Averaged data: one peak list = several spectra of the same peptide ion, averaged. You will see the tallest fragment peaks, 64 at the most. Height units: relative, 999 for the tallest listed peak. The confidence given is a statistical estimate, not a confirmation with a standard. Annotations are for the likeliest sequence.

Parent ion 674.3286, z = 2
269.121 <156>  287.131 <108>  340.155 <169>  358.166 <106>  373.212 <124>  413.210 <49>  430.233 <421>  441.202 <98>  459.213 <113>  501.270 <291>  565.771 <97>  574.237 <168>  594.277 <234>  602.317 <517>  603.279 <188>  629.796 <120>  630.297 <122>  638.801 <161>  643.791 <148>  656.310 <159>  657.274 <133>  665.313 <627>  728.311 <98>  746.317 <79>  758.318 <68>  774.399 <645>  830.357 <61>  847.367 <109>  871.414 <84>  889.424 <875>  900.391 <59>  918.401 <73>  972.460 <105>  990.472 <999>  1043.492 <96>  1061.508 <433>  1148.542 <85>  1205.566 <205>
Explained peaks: {"b(4)-H2O": 269.121, "b(4)": 287.131, "b(5)-H2O": 340.155, "b(5)": 358.166, "y(3)": 373.212, "y(4)-NH3": 413.210, "y(4)": 430.233, "b(6)-H2O": 441.202, "b(6)": 459.213, "y(5)": 501.270, "y(12)-H2O 2+": 565.771, "b(7)": 574.237, "y(13)-H2O 2+": 594.277, "y(6)": 602.317, "y(13) 2+": 603.279, "y(14)-H2O 2+": 629.796, "y(14)-H2O 2+ M+1": 630.297, "y(14) 2+": 638.801, "b(8)-H2O": 657.274, "p-H2O 2+": 665.313, "b(9)-H2O": 728.311, "b(9)": 746.317, "y(8)": 774.399, "b(10)": 847.367, "y(9)-H2O": 871.414, "y(9)": 889.424, "b(11)-H2O": 900.391, "b(11)": 918.401, "y(10)-H2O": 972.460, "y(10)": 990.472, "y(11)-H2O": 1043.492, "y(11)": 1061.508, "y(12)": 1148.542, "y(13)": 1205.566}
Peptide: AAGSATDTATAGPTR, probability 0.99
Elemental formula: C53H90N18O23 | Share of listed intensity explained: 95% | Cleavages seen: 11 of 14 | Order not fixed by the main ion series: T8-A9, P13-R15

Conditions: Sample source (organism): Zea mays. Fragment ions were generated by CID.